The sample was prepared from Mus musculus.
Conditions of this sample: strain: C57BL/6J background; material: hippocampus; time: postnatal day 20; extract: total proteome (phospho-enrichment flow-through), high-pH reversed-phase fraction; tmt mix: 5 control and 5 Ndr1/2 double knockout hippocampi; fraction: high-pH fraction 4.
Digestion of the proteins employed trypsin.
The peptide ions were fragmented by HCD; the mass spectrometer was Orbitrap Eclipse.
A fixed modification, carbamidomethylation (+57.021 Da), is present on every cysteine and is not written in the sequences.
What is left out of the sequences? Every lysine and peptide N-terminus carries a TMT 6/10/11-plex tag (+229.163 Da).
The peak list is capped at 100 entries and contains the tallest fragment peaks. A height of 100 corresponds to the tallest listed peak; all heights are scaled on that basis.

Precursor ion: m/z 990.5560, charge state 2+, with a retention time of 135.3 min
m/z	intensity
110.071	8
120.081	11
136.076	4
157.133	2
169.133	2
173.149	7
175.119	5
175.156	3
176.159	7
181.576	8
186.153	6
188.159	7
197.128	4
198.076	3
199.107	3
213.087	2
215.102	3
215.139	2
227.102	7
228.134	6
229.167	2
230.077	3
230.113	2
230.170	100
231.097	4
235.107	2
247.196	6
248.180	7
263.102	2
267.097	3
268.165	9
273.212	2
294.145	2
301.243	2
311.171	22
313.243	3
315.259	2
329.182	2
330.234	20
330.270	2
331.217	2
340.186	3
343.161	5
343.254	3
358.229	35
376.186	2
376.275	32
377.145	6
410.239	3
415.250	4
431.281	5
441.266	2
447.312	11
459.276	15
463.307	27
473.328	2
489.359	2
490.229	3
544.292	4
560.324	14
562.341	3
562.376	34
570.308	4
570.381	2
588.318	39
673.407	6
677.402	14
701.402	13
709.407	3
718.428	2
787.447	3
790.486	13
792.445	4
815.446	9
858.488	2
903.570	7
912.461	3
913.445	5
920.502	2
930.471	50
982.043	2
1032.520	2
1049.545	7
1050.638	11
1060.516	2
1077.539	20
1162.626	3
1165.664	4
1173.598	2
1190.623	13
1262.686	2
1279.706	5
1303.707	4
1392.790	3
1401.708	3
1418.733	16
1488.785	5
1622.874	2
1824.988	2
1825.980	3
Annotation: {"376.28": "y1", "463.31": "y2", "562.38": "y3", "677.40": "y4", "790.49": "y5", "903.57": "y6", "1050.64": "y7", "1165.66": "y8", "1279.71": "y9", "1392.79": "y10", "1622.87": "y12", "358.23": "b1", "459.28": "b2", "588.32": "b3", "701.40": "b4", "815.45": "b5", "930.47": "b6", "1077.54": "b7", "1190.62": "b8", "1303.71": "b9", "1418.73": "b10", "1262.69": "y9-NH3", "441.27": "b2-H2O", "570.31": "b3-H2O", "912.46": "b6-H2O", "913.45": "b6-NH3", "1060.52": "b7-NH3", "1173.60": "b8-NH3", "1401.71": "b10-NH3", "330.23": "a1", "431.28": "a2", "560.32": "a3", "673.41": "a4", "787.45": "a5", "1049.55": "a7", "1162.63": "a8", "982.04": "precursor-NH3²⁺", "213.09": "int(TE-H2O)", "215.10": "int(DV)", "228.13": "int(LN)", "230.08": "int(ND)", "231.10": "int(TE)", "235.11": "int(DF-CO)", "263.10": "int(DF)", "343.16": "int(LND)", "376.19": "int(DFL)", "377.15": "int(NDF)", "490.23": "int(LNDF)", "120.08": "Imm-F", "230.17": "tag ion"}
Best match: QTELNDFLLDVSK, 99%
Elemental formula: C83[13C]8H148N18[15N]2O28
Mass error: -0.3 ppm
Explained intensity: 74%
Bonds covered: 12 of 12
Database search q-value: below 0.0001
Residues the ladder does not order: none